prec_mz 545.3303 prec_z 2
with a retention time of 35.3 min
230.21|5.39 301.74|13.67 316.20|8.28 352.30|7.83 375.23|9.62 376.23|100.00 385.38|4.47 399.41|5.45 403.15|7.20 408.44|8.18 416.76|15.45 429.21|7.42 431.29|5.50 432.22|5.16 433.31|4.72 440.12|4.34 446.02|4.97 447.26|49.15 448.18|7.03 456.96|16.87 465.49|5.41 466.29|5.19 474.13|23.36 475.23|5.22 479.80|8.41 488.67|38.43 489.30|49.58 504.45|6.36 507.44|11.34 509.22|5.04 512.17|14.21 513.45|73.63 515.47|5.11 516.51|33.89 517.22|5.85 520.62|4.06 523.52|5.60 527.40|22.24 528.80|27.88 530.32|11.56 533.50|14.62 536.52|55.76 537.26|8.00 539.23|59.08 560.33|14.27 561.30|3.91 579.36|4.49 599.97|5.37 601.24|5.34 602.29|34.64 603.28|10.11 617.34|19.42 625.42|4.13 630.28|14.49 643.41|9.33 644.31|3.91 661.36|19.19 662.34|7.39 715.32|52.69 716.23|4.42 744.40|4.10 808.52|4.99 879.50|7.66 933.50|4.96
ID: IPAM(ox)TIAK(tmt) - confident
Modifications: oxidation on M4 and a TMT 6/10/11-plex tag on K8
Formula: C46[13C]4H89N10[15N]O13S
From protein: 60 kDa heat shock protein, mitochondrial (HSPD1, P10809)
Residues: 474-481
Neutral mass: 1088.646 Da
Peak labels: 376.23: y1 | 429.21: b4 | 447.26: y2 | 448.18: y2 isotope | 479.80: y7-H2O++ | 488.67: y7++ | 512.17: b5-H2O | 530.32: b5 | 536.52: prec-H2O++ | 537.26: prec-NH3++ | 560.33: y3 | 561.30: y3 isotope | 643.41: b6 or y4-H2O | 661.36: y4 | 662.34: y4 isotope | 808.52: y5 | 879.50: y6

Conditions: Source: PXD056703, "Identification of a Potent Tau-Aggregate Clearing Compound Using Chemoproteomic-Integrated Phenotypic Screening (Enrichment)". The sample comes from Homo sapiens. Proteolytic enzyme: trypsin. Data were collected with CID fragmentation on Orbitrap Fusion Lumos. Low-resolution MS/MS; allow 0.5 m/z on fragment masses.